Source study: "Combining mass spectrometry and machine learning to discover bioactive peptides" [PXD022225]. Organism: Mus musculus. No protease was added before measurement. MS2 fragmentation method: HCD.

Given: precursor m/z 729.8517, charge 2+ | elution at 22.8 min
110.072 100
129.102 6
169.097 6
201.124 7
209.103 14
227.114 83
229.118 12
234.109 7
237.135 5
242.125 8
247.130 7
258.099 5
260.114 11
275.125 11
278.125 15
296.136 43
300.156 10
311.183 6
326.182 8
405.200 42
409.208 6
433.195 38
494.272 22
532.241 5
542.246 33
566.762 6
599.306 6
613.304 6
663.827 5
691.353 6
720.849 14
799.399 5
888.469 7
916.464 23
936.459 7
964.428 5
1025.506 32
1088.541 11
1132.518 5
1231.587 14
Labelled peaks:
y2+: 234.109
b2+: 229.118
b3+: 300.156
b10+: 1088.541
b11++: 613.304
b12++: 663.827
a2+: 201.124
precursor-H2O++: 720.849
imm. H: 110.072
Possible peptides:
  VEAISDRTCIHTN | 0.90
Mods: none
Theoretical neutral mass: 1457.6933 Da
Matched intensity: 26%
Bonds covered: 5 of 12
From protein: Cathepsin B (Ctsb, P10605)
Position in protein: 114-126
Observed mass: 1457.689 Da